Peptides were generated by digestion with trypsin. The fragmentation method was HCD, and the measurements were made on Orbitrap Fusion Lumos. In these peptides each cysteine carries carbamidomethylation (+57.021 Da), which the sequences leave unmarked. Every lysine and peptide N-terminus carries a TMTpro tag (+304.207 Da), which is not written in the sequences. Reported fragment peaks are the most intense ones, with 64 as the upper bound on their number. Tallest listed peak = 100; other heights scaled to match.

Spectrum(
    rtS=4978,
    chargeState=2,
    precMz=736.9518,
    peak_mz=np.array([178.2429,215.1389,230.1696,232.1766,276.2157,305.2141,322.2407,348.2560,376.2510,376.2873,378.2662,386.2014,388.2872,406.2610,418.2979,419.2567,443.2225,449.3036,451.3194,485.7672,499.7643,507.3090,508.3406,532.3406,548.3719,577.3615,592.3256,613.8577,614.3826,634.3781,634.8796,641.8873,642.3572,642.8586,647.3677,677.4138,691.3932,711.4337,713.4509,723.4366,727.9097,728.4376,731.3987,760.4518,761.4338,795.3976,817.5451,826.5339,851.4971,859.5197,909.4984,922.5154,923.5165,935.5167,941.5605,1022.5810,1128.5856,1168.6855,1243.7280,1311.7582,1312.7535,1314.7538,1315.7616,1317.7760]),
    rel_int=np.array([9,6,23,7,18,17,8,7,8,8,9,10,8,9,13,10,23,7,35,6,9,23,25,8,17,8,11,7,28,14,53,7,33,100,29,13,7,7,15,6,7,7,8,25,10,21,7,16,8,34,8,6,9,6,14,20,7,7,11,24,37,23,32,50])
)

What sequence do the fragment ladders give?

The precursor at m/z 736.9518 with charge 2+ has a neutral mass of 1471.889 Da.

y-ion ladder, read starting at the C-terminus, from H2O plus a proton (19.018):
y1 451.3194: +432.3016 = K(+304.21)
y2 614.3826: +163.0632 = Y
y3 713.4509: +99.0683 = V
y4 826.5339: +113.0830 = L/I
y5 941.5605: +115.0266 = D
Remainder from the last y ion to MH+: 531.34 = a mass that would fit A + R, or L/I + N, or Q + V, after taking off the terminal +304.21

b ladder, starting at 1.007 for a proton, read from the N-terminus:
b1 419.2567: +418.2494 = N with the terminal +304.21
b2 532.3406: +113.0839 = L/I
b3 647.3677: +115.0271 = D
b4 760.4518: +113.0841 = L/I
b5 859.5197: +99.0679 = V
b6 1022.5810: +163.0613 = Y
Going from the last b ion to the whole peptide (MH+ minus water): 432.30 = K(+304.21)

Peptide matched to the spectrum: NIDLVYK, computed mass 1471.890 Da. The masses do not tell L from I, so that choice is not read from the ladders.

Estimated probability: 0.99
Peak assignments:
- y1, 451.3194
- y2, 614.3826
- y3, 713.4509
- y4, 826.5339
- y5, 941.5605
- b1, 419.2567
- b2, 532.3406
- b3, 647.3677
- b4, 760.4518
- b5, 859.5197
- b6, 1022.5810
- precursor-NH3²⁺, 728.4376
- whole tag, 305.2141